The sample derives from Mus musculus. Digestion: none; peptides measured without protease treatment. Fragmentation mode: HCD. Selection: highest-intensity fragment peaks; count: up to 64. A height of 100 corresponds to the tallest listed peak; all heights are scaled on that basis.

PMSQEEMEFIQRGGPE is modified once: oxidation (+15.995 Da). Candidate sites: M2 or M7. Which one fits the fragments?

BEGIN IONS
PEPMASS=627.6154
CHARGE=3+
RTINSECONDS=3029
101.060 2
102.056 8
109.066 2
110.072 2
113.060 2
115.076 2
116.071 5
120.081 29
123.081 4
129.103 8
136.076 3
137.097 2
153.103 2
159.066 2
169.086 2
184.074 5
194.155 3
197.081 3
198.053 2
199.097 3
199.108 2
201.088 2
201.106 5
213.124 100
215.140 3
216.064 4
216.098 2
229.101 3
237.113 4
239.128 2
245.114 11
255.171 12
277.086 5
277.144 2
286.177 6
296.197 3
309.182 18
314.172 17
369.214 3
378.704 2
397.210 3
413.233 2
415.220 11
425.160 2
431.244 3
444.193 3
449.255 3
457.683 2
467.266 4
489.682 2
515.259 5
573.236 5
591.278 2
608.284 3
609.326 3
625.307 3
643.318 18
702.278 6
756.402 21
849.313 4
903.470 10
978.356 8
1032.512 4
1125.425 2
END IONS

The modification is located at M7, i.e. PMSQEEM[Oxidation]EFIQRGGPE. M7 fits b4 at 444.193, b5 at 573.236 and b6 at 702.278; the alternative, M2, fails to.

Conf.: 0.99
Fragment annotation:
102.06	immonium E
120.08	immonium F
201.11	a2
229.10	b2
245.11	y2
378.70	y7²⁺
444.19	b4
515.26	y5
573.24	b5
625.31	y6-H2O
643.32	y6
702.28	b6
756.40	y7
849.31	b7
903.47	y8
978.36	b8
1032.51	y9
1125.43	b9